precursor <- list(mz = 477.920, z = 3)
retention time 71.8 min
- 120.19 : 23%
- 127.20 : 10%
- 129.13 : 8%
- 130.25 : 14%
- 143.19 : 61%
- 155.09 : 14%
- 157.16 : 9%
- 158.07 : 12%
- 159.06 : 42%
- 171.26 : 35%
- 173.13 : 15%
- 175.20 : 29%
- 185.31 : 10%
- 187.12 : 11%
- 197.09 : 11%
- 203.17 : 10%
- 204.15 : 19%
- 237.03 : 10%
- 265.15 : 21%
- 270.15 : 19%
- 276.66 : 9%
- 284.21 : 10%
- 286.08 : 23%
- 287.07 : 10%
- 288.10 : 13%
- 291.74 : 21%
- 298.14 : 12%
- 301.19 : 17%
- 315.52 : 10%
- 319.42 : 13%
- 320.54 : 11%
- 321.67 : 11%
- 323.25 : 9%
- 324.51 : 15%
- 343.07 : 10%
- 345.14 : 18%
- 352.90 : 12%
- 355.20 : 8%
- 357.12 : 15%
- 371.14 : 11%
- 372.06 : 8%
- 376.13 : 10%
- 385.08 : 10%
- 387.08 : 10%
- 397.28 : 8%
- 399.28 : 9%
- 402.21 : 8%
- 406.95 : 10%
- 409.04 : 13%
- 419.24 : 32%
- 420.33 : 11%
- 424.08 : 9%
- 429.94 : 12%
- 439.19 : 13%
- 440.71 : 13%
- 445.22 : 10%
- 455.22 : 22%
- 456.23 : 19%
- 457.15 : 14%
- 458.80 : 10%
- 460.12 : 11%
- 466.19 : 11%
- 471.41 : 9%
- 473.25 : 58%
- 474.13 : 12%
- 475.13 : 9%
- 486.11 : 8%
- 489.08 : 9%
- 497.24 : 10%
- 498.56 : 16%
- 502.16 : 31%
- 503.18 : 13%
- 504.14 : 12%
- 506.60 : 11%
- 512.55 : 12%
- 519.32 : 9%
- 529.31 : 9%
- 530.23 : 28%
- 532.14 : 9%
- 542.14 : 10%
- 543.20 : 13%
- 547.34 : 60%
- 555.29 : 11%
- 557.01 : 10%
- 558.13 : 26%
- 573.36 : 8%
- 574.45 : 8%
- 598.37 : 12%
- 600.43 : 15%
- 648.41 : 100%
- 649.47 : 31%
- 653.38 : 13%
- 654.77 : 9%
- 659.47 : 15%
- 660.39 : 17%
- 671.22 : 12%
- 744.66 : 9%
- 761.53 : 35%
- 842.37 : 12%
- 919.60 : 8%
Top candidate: GPMVQSAITQMLR
Certainty: 0.99
Theoretical neutral mass: 1430.7374 Da
Share of listed intensity explained: 22%
Bonds covered: 8 of 12
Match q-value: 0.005
Order not shown by the fragments: G1-P2, V4-Q5, S6-A7, M11-L12
Assignments: {"648.41": "y5", "547.34": "y4", "761.53": "y6", "419.24": "y3", "649.47": "y5 M+1", "175.20": "y1", "286.08": "b3", "155.09": "b2", "420.33": "y3 M+1", "529.31": "y4-H2O", "157.16": "y1-H2O", "919.60": "y8"}

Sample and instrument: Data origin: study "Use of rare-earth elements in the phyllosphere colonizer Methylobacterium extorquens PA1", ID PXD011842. Derived from Methylorubrum extorquens PA1. The sample: strain: PA1; material: bacterial cells. The proteins had been digested by trypsin. Peptides were fragmented with HCD and the spectra were recorded on Orbitrap Fusion. Expect fragment mass errors of up to 0.5 m/z.